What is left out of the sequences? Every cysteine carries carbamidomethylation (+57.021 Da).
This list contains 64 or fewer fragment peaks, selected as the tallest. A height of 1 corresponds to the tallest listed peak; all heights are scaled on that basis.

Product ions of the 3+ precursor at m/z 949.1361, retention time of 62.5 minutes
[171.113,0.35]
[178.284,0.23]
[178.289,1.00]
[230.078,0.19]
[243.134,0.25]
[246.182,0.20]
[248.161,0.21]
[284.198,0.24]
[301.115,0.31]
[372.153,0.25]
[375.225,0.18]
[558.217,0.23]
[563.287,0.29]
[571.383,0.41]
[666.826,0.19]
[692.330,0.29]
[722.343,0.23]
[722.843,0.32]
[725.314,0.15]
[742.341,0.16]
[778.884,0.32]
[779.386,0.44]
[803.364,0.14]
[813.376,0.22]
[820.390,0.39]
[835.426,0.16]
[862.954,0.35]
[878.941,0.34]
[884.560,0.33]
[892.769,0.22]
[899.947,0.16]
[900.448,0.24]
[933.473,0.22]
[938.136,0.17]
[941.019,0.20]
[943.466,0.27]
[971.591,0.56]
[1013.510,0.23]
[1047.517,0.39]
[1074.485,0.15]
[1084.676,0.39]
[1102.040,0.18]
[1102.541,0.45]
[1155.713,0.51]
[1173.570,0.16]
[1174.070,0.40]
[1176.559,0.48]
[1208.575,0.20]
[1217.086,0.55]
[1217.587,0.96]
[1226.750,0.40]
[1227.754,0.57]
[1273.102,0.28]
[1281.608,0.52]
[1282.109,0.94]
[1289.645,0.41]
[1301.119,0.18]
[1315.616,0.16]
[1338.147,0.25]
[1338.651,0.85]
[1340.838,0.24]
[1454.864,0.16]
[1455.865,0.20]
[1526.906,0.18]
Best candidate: AVIESE[Methyl]NSAERDQLLENLQEGMEVK, probability 75%; alternatively AVIESENSAE[Methyl]RDQLLENLQEGMEVK, probability 5%
The peaks do not settle the modification site.
Source protein: Small ribosomal subunit protein bS1 (rpsA, P0AG69) | Location: 172-196 | Protein's organism: Escherichia coli | Precursor neutral mass: 2844.386 Da
Annotation, assuming the first:
m/z 171.113: b2
m/z 246.182: y2
m/z 284.198: b3
m/z 375.225: y3
m/z 563.287: y5
m/z 692.330: y6
m/z 722.343: b13 2+
m/z 722.843: b13 2+ iso1
m/z 778.884: b14 2+
m/z 779.386: b14 2+ iso1
m/z 803.364: y7-NH3
m/z 820.390: y7
m/z 835.426: b15 2+
m/z 899.947: b16 2+
m/z 900.448: b16 2+ iso1
m/z 933.473: y8
m/z 943.466: p-NH3 3+
m/z 1013.510: b18 2+
m/z 1047.517: y9
m/z 1102.040: y19 2+
m/z 1102.541: y19 2+ iso1
m/z 1173.570: y20 2+
m/z 1174.070: y20 2+ iso1
m/z 1176.559: y10
m/z 1208.575: y21-NH3 2+
m/z 1217.086: y21 2+
m/z 1217.587: y21 2+ iso1
m/z 1273.102: y22-NH3 2+
m/z 1281.608: y22 2+
m/z 1282.109: y22 2+ iso1
m/z 1289.645: y11
m/z 1315.616: b12
m/z 1338.147: y23 2+

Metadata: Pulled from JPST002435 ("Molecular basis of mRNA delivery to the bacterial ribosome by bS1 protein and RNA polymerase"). The sample derives from Escherichia coli. Experimental condition: fraction: peptide SEC fraction 7. Digest: trypsin. Which instrument and fragmentation? Orbitrap Fusion Lumos and HCD.